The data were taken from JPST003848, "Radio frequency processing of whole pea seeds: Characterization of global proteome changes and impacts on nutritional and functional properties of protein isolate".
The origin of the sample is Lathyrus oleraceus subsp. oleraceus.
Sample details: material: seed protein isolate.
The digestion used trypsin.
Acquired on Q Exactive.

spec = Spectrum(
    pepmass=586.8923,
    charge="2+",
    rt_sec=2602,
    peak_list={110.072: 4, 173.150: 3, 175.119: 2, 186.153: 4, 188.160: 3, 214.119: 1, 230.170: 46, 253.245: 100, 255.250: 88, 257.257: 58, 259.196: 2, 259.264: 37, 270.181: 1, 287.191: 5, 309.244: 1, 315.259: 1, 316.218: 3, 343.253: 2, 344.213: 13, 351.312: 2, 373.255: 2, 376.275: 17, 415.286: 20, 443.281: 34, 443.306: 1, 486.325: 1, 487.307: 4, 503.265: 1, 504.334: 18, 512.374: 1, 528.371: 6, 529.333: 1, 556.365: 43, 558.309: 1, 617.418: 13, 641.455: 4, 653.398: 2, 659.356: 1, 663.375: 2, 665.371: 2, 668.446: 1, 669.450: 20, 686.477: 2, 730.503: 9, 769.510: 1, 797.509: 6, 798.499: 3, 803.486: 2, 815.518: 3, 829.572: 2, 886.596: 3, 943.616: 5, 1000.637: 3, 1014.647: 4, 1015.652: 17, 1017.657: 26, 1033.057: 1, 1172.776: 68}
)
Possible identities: {"[TMT6plex]-GGVLIQK[TMT6plex]": 0.98}
PTMs: a TMT 6/10/11-plex tag on the N-terminus and a TMT 6/10/11-plex tag on K7
Theoretical neutral mass: 1171.7694 Da
Precursor error: +0.5 ppm
Bonds covered: 6 of 6
Peak assignments: cleaved tag (230.170), a1+ (259.196), internal GVL (270.181), b1+ (287.191), a2+ (316.218), b2+ (344.213), y1+ (376.275), y5++ (415.286), b3+ (443.281), y2-H2O+ (486.325), y2-NH3+ (487.307), y2+ (504.334), a4+ (528.371), b4+ (556.365), y3+ (617.418), a5+ (641.455), b5+ (669.450), y4+ (730.503), a6+ (769.510), b6+ (797.509), y5+ (829.572), y6+ (886.596), p+ (1172.776)